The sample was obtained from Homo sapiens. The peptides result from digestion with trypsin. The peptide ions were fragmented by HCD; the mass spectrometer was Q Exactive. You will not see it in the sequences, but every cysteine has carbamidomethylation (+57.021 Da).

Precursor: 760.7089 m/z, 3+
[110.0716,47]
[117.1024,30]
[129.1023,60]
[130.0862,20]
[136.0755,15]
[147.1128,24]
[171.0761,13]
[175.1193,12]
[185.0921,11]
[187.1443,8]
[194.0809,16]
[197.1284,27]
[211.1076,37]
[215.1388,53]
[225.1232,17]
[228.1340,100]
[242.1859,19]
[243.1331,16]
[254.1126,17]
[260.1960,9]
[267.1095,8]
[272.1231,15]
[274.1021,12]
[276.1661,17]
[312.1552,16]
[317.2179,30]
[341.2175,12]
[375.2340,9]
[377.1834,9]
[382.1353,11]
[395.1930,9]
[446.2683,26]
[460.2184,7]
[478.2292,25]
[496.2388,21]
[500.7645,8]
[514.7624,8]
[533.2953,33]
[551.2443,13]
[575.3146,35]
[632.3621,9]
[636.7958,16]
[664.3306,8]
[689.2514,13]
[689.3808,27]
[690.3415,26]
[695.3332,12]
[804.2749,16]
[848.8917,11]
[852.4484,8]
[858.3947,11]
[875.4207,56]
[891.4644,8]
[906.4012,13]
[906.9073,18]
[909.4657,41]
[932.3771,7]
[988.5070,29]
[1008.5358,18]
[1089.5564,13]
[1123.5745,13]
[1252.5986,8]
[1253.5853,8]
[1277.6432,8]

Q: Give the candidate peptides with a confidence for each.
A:
#1 VQLKDGSYHEDVGYGVSEGLK | near certain

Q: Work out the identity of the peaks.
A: 147.1128: y1 +K, 260.1960: y2 +L, 317.2179: y3 +G, 533.2953: y5 +SE, 632.3621: y6 +V, 689.3808: y7 +G, 852.4484: y8 +Y, 909.4657: y9 +G, 1008.5358: y10 +V, 1123.5745: y11 +D, 1252.5986: y12 +E, 695.3332: y13^2 +H, 848.8917: y16^2 +GSY, 906.4012: y17^2 +D, 228.1340: b2 +VQ, 341.2175: b3 +L, 891.4644: b8, 514.7624: b9^2 +H, 636.7958: b11^2 +ED, 129.1023: y1-H2O, 130.0862: y1-NH3, 242.1859: y2-H2O, 211.1076: b2-NH3, 267.1095: int(HE), 272.1231: int(DVG), 274.1021: int(SEG), 377.1834: int(VGYG), 382.1353: int(HED), 110.0716: immonium H, 136.0755: immonium Y, 906.9073: y17^2+i

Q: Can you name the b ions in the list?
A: b2, b3, b8, b9 and b11.

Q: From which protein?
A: DNA repair protein RAD52 homolog (RAD52, P43351), residues 113 to 133.

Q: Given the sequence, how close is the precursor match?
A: We calculate m/z 760.7096, so the error is -0.9 ppm.

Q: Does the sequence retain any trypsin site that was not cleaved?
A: The count is 1, after K4.